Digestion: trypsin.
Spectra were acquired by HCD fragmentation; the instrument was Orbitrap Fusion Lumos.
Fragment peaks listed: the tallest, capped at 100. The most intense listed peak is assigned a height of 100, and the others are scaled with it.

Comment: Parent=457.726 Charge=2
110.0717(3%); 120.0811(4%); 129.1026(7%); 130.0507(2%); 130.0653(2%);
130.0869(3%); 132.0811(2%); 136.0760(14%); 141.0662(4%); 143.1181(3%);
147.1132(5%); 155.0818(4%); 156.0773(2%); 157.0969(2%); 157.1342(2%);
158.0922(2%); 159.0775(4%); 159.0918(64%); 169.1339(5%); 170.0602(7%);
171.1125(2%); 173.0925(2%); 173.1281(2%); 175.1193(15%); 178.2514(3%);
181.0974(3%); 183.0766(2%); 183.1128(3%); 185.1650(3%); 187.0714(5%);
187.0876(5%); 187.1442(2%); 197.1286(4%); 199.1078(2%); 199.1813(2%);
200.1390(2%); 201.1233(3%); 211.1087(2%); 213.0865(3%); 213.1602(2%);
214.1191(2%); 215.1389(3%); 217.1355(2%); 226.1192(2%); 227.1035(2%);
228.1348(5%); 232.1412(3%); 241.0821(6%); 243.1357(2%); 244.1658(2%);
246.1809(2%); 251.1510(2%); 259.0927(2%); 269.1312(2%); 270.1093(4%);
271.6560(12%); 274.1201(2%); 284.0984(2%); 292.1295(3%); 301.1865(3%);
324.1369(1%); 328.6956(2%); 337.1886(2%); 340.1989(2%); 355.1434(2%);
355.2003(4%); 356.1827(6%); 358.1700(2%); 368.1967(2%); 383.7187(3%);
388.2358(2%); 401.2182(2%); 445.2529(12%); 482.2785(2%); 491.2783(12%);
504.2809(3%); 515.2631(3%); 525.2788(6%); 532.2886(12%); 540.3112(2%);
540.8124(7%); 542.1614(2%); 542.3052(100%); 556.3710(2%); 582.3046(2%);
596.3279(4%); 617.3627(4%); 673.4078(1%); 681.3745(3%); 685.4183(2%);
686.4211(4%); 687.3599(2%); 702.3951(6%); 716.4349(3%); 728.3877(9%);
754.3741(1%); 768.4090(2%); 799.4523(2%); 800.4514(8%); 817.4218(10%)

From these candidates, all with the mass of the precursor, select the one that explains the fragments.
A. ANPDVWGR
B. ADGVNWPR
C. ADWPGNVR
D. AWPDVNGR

Result: C, ADWPGNVR.

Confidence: 0.99
Fragment ions: 175.12: y1 | 445.25: y4 | 542.31: y5 | 271.66: y5(2+) | 728.39: y6 | 187.07: b2 | 158.09: y1-NH3 | 525.28: y5-NH3 | 356.18: y6-NH3(2+) | 355.14: b3-H2O | 159.08: a2 | 155.08: PG internal | 214.12: NV internal | 368.20: PGNV internal | 159.09: imm(W)